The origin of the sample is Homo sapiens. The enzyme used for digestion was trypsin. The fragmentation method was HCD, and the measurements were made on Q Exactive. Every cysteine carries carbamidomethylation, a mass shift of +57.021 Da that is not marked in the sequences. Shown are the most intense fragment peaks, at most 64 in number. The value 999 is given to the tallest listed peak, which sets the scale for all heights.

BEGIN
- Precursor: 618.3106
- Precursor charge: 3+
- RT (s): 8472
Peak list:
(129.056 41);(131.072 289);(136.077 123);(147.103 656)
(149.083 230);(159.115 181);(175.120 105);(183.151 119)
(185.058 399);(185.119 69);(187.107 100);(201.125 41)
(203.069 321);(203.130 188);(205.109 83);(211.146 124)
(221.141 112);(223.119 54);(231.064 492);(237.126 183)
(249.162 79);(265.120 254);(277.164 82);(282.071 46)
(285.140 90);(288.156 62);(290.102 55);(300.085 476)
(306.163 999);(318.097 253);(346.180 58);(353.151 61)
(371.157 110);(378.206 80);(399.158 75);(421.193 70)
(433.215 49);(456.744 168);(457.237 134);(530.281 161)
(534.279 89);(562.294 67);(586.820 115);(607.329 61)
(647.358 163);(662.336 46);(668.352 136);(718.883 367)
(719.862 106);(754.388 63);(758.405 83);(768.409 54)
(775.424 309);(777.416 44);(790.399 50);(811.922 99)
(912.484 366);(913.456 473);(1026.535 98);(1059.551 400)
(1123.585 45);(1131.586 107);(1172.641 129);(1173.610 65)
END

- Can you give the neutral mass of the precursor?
  In daltons, 1851.910, from (m/z − 1.00728) × 3.

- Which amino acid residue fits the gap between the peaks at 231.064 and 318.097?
  Observed difference: 87.033. Matching residue: serine (S). Residue mass: 87.032.

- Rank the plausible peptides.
  DDSVTYIFHQLLDMR [almost certain, 99%]

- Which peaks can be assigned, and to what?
  Imm-Y = 136.077, y1 = 175.120, int. VT = 201.125, a2 = 203.069, b2 = 231.064, int. TY-CO = 237.126, int. TY = 265.120, int. FH = 285.140, int. SVT = 288.156, a3 = 290.102, b3-H2O = 300.085, y2 = 306.163, b3 = 318.097, int. TYI = 378.206, b4-H2O = 399.158, y3 = 421.193, y7^2 = 456.744, y8^2 = 530.281, y4 = 534.279, y9^2 = 586.820, y5 = 647.358, y10^2 = 668.352, y11^2 = 718.883, y6-NH3 = 758.405, y12^2 = 768.409, y6 = 775.424, y13^2 = 811.922, y7 = 912.484, y8 = 1059.551, y9 = 1172.641

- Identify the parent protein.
  Large ribosomal subunit protein mL38 (MRPL38, Q96DV4), residues 324 to 338.

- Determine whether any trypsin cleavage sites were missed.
  Zero.

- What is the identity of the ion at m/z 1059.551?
  mz=1059.551; ion=y8; description=the last 8 residues (FHQLLDMR), charge 1+